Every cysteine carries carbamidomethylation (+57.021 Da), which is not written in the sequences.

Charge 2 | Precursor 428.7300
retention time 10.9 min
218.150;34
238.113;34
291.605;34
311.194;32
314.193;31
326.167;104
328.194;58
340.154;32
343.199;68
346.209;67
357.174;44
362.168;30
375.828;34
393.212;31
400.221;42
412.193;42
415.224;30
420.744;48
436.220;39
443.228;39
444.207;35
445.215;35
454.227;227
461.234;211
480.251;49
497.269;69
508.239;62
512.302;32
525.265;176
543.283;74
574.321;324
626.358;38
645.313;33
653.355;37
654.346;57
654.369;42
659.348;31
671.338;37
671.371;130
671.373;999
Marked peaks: 218.150 = y2, 346.209 = y3, 461.234 = y4, 574.321 = y5, 671.373 = y6, 400.221 = y7++, 443.228 = y4-H2O, 444.207 = y4-NH3, 654.346 = y6-NH3, 357.174 = LDQ internal, 454.227 = QPLD internal, 525.265 = PLDQA internal
Assignment: GQPLDQAK
Certainty: almost certain
Competing matches: n/a
Mods: none
Molecular formula: C36H61N11O13
Explained intensity: 63%
Cleavages seen: 6 of 7
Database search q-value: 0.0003
Protein: Serine protease, peptidase family S9A (CCNA_03802, A0A0H3CD87)
Organism: Caulobacter vibrioides
Precursor neutral mass: 855.445 Da
Residues whose order the peaks leave open: A7-K8

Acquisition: The biological source of the sample is Caulobacter vibrioides NA1000. Enzymatic digestion was performed using trypsin. Spectra were acquired on timsTOF Pro.